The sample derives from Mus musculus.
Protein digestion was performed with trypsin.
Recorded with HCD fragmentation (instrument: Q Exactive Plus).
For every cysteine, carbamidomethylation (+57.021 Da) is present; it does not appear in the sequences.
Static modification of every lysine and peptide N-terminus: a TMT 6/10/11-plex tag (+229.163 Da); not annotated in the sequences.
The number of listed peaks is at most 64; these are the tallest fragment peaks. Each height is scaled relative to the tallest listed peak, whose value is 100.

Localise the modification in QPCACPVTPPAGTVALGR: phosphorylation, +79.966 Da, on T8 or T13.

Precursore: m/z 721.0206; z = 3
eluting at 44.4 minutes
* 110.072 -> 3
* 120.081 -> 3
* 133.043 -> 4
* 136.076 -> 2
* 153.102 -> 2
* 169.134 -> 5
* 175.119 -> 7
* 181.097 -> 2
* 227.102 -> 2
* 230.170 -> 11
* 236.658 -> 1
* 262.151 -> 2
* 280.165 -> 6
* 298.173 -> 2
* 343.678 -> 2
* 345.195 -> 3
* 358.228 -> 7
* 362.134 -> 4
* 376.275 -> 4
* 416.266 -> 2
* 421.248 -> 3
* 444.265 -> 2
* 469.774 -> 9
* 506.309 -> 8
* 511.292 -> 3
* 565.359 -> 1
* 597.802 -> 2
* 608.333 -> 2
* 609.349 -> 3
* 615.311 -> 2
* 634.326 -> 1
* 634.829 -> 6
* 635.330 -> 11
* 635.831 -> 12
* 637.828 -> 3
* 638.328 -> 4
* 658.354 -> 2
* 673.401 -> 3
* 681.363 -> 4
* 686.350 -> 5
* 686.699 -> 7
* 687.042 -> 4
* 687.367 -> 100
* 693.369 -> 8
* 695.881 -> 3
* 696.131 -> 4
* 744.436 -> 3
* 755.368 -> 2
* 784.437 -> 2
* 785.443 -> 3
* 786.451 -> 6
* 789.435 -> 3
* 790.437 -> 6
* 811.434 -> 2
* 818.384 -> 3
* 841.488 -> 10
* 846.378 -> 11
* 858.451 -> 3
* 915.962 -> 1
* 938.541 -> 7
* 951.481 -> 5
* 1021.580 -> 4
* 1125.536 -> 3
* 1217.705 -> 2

The ions y10(2+) at 469.774, y9 at 841.488 and y10 at 938.541 fit T8 and not T13. The peptide is QPCACPVT[Phospho]PPAGTVALGR, with the modification on T8.

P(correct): 99%
Annotation:
* 230.170 = intact tag
* 846.378 = b5
* 841.488 = y9
* 469.774 = y10(2+)
* 938.541 = y10
* 175.119 = y1
* 358.228 = b1
* 686.350 = b4
* 133.043 = C(cam) immonium
* 1021.580 = y11-98
* 818.384 = a5
* 511.292 = y11-98(2+)
* 673.401 = y7
* 1125.536 = b8-98
* 609.349 = y13-98(2+)
* 421.248 = y9(2+)
* 744.436 = y8
* 615.311 = b3
* 658.354 = a4
* 416.266 = y4
* 1217.705 = y13-98